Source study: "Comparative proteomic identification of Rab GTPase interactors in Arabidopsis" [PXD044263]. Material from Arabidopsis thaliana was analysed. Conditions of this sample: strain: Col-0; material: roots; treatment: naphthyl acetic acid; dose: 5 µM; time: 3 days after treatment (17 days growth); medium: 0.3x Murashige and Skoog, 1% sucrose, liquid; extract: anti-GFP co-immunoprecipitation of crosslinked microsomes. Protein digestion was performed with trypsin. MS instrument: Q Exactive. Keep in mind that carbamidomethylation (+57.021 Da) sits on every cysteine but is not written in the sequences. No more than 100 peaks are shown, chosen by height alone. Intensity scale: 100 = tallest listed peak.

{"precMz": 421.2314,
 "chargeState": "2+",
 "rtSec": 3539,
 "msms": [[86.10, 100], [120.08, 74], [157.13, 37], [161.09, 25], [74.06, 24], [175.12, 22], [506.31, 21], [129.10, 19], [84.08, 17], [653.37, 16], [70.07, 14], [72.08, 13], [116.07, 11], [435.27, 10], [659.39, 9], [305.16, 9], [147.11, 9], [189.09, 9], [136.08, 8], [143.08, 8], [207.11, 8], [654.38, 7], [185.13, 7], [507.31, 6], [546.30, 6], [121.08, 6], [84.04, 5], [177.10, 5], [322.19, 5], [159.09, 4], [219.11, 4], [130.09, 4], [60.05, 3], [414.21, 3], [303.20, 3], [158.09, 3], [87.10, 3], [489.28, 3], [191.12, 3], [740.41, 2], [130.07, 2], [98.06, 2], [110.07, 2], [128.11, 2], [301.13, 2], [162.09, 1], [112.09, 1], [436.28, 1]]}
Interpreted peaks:
| m/z | ion |
|---|---|
| 175.12 | y1 |
| 322.19 | y2 |
| 435.27 | y3 |
| 506.31 | y4 |
| 653.37 | y5 |
| 740.41 | y6 |
| 189.09 | b2 |
| 158.09 | y1-NH3 |
| 305.16 | y2-NH3 |
| 489.28 | y4-NH3 |
| 74.06 | a1 |
| 161.09 | a2 |
| 157.13 | internal AI-CO |
| 185.13 | internal AI |
| 191.12 | internal FA-CO |
| 219.11 | internal FA |
| 60.05 | imm(S) |
| 86.10 | imm(L/I) |
| 112.09 | imm(R-NH3) |
| 120.08 | imm(F) |
| 87.10 | imm(L/I) M+1 |
| 121.08 | imm(F) M+1 |
| 436.28 | y3 M+1 |
| 507.31 | y4 M+1 |
| 654.38 | y5 M+1 |
Putative peptide: TSFAIFR - 99%
Mods: none | Formula: C40H60N10O10 | Calculated monoisotopic mass: 840.4494 Da | Matched intensity: 72% | Backbone bonds with an ion: 6 of 6